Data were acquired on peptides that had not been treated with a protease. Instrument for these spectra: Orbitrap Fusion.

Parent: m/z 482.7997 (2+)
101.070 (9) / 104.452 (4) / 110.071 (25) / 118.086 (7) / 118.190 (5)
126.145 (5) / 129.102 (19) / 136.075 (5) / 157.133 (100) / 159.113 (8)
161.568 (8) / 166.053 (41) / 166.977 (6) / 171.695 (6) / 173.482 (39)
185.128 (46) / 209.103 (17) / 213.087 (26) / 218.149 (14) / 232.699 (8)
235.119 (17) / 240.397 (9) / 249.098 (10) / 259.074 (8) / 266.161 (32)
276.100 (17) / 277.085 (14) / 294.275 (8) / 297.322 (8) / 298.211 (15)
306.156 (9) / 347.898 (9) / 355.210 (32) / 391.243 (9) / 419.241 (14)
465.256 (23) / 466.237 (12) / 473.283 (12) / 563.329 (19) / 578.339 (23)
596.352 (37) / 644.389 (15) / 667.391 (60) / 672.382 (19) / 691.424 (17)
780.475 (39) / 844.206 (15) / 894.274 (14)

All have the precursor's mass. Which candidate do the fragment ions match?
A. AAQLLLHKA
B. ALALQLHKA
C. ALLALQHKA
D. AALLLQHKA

Selected: C, ALLALQHKA. b and y ion matches: 2 for A, 5 for B, 7 for C and 3 for D.

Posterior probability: 0.99
Peak labels: {"y2": 218.149, "y3": 355.210, "y5": 596.352, "y6": 667.391, "y7": 780.475, "b2": 185.128, "b3": 298.211, "y4-H2O": 465.256, "y4-NH3": 466.237, "a2": 157.133, "HK internal": 266.161, "imm. Q": 101.070, "imm. H": 110.071}